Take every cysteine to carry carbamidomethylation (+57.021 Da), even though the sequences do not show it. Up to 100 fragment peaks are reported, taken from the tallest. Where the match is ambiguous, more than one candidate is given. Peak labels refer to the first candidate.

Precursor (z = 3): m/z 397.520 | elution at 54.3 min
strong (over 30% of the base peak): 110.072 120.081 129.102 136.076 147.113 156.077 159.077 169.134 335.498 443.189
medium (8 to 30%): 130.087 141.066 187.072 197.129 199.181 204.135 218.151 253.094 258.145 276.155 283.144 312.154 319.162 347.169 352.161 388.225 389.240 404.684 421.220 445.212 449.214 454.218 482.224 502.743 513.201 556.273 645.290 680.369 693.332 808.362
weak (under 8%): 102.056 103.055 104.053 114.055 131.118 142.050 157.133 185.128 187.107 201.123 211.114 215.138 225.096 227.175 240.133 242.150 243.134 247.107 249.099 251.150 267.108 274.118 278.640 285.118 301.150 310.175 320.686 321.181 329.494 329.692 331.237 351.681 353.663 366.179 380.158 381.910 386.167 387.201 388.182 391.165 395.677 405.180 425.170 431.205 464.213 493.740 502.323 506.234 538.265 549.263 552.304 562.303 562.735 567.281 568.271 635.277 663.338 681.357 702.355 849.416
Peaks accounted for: 156.077 [y(1) +H] | 285.118 [y(2) +E] | 386.167 [y(3) +T] | 443.189 [y(4) +G] | 556.273 [y(5) +L] | 278.640 [y(5)^2+] | 693.332 [y(6) +H] | 347.169 [y(6)^2+] | 808.362 [y(7) +D] | 404.684 [y(7)^2+] | 454.218 [y(8)^2+ +V] | 502.743 [y(9)^2+ +P] | 335.498 [y(9)^3+] | 538.265 [y(10)^2+ +A] | 187.072 [b(2) +DA] | 635.277 [b(6)] | 267.108 [y(2)-18] | 395.677 [y(7)-18^2+] | 445.212 [y(8)-18^2+] | 493.740 [y(9)-18^2+] | 159.077 [a(2)] | 312.154 [internal-PVD] | 352.161 [internal-VDH] | 366.179 [internal-DHL] | 449.214 [internal-PVDH] | 562.303 [internal-PVDHL] | 102.056 [imm(E)] | 110.072 [imm(H)]
Call: DAPVDHLGTEH [very high]
Modified residues: none
Monoisotopic mass: 1189.5364 Da
Matched intensity: 44%
Bond coverage: 10 of 10
Protein match: Endonuclease III-like protein 1 (NTHL1, P78549)
Location: 99-109
Organism: Homo sapiens
Stretches of unproven order: none

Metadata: Organism: Homo sapiens. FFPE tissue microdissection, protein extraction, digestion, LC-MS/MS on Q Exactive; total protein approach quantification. Experimental condition: material: colorectal tissue, microdissected cells (FFPE); clinical group: adenoma. Fragmentation technique: HCD.